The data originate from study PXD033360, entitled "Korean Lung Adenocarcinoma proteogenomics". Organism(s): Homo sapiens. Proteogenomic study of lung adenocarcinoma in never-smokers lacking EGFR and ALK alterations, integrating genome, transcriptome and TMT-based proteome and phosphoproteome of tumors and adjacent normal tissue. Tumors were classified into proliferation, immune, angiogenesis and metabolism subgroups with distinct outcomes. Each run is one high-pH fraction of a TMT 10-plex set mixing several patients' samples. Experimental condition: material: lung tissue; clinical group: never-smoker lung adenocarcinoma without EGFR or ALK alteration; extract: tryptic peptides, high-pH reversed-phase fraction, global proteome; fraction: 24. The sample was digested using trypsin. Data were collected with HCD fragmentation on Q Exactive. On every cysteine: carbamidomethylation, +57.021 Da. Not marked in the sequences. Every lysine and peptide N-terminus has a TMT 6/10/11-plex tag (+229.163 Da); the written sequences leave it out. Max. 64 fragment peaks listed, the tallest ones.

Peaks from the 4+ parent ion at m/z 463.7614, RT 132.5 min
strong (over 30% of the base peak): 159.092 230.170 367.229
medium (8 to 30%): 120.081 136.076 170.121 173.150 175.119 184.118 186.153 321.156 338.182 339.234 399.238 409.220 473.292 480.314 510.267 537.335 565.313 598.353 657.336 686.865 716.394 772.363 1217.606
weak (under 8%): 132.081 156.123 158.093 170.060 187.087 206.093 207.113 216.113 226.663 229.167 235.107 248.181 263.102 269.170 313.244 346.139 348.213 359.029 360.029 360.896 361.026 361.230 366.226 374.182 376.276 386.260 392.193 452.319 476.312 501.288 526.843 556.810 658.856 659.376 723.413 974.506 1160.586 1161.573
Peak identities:
175.12  y1
338.18  y2
409.22  y3
510.27  y4
657.34  y5
772.36  y6
565.31  y7 2+
686.87  y9 2+
367.23  b1
184.12  b1 2+
480.31  b2
537.34  b3
269.17  b3 2+
723.41  b4
360.90  b5 3+
598.35  b6 2+
399.24  b6 3+
158.09  y1-NH3
321.16  y2-NH3
392.19  y3-NH3
339.23  a1
452.32  a2
207.11  AY-CO internal
235.11  AY internal
263.10  DF internal
473.29  KD internal
659.38  WKD internal
716.39  GWKD internal
120.08  immonium F
136.08  immonium Y
159.09  immonium W
230.17  cleaved tag
361.23  b5 3+ isotope
Likeliest peptide: HIGWKDFTAYR (99%)
PTMs: only the fixed ones | Formula: C82[13C]8H132N20[15N]2O20 | Mass error: -1.7 ppm | Backbone bonds with an ion: 10 of 10 | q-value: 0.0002 | Protein's organism: Homo sapiens | Neutral mass: 1851.016 Da | Order not shown by the fragments: none